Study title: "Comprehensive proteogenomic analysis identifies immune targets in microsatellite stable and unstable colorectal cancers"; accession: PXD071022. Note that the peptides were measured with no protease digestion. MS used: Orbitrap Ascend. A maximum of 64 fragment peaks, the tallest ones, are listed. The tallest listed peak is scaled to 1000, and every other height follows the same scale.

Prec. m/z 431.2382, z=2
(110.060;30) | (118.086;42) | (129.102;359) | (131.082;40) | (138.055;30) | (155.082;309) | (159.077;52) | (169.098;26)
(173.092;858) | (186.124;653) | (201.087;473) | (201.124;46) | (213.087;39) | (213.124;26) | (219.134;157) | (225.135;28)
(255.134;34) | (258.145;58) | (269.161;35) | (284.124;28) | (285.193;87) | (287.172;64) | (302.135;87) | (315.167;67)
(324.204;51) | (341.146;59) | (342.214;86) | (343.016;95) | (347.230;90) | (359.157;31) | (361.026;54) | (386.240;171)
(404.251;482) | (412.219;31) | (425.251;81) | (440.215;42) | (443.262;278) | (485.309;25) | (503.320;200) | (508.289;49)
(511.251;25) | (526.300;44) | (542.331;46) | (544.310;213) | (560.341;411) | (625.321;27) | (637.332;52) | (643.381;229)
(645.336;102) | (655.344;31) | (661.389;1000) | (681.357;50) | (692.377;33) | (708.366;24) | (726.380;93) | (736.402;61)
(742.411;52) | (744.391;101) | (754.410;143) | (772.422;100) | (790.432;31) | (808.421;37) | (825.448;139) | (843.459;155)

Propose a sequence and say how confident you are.
AETGVGKTV
Est. probability: 99%

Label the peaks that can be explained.
y1 at 118.09, TG-CO internal at 131.08, TG internal at 159.08, a2 at 173.09, GK internal at 186.12, b2 at 201.09, y2-H2O at 201.12, y2 at 219.13, TGV internal at 258.15, GKT-H2O internal at 269.16, b3-H2O at 284.12, VGK internal at 285.19, GKT internal at 287.17, b3 at 302.14, TGVG internal at 315.17, b4-H2O at 341.15, GVGK internal at 342.21, y3 at 347.23, b4 at 359.16, y4-H2O at 386.24, y4 at 404.25, b5-H2O at 440.22, y5-H2O at 485.31, y5 at 503.32, y6-H2O at 542.33, y6 at 560.34, y7-H2O at 643.38, y7 at 661.39, b8-H2O at 726.38, b8 at 744.39, y8-H2O at 772.42, y8 at 790.43

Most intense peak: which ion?
The identity of the m/z 661.389 peak is y7: the last 7 residues (TGVGKTV), charge 1+.

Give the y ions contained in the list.
y1, y2, y3, y4, y5, y6, y7 and y8.

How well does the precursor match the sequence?
The m/z calculates to 431.2374, so the error is +1.7 ppm.

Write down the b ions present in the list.
b2, b3, b4 and b8.